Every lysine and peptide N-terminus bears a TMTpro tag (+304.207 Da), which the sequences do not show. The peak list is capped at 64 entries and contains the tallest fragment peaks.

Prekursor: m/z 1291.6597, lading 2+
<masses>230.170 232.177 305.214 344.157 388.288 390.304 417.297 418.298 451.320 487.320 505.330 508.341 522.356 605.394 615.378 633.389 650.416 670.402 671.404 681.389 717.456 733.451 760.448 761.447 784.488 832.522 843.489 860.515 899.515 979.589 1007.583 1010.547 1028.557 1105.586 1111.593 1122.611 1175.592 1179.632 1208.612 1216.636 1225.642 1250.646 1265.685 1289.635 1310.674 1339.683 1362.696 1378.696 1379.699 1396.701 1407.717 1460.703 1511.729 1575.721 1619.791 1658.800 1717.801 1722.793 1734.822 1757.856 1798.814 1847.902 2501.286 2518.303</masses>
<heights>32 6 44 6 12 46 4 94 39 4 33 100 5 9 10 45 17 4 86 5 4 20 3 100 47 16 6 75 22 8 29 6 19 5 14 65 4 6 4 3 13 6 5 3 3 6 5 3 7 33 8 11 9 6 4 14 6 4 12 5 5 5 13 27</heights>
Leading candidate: ISQQVFDGNNM(+15.99)EDIYGK
How sure: 99%
Modifications: oxidation on M11; Elemental formula: C100[13C]14H178N24[15N]4O37S; Calculated mass: 2581.2979 Da; Precursor error: +2.7 ppm; Matched intensity: 86%; Bond coverage: 16 of 16; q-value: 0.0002; Measured neutral mass: 2581.305 Da; Residues whose order the peaks leave open: none
Peaks accounted for: 451.32: y1 | 508.34: y2 | 671.40: y3 | 784.49: y4 | 899.52: y5 | 1028.56: y6 | 1175.59: y7 | 1289.64: y8 | 1460.70: y10 | 1575.72: y11 | 1722.79: y12 | 418.30: b1 | 505.33: b2 | 633.39: b3 | 761.45: b4 | 860.52: b5 | 1007.58: b6 | 1122.61: b7 | 1179.63: b8 | 1407.72: b10 | 1798.81: b13 | 1010.55: y6-H2O | 1111.59: y7-CH4SO | 1225.64: y8-CH4SO | 1339.68: y9-CH4SO | 1396.70: y10-CH4SO | 1511.73: y11-CH4SO | 1658.80: y12-CH4SO | 1757.86: y13-CH4SO | 487.32: b2-H2O | 615.38: b3-H2O | 843.49: b5-NH3 | 1105.59: b7-NH3 | 1619.79: b12-CH4SO | 1734.82: b13-CH4SO | 1847.90: b14-CH4SO | 390.30: a1 | 605.39: a3 | 733.45: a4 | 832.52: a5 | 979.59: a6 | 344.16: int SQQ | 305.21: intact tag

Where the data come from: In terms of species, the sample is from Mus musculus. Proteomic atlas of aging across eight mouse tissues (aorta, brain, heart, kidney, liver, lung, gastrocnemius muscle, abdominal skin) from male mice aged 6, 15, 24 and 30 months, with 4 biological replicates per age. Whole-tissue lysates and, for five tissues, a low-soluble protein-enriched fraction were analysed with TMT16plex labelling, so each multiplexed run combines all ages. The sample: strain: C57BL/6J; genotype: wild type; mixed in run: ages 6, 15, 24 and 30 months. Enzyme: trypsin. The measurements were made on Orbitrap Fusion Lumos.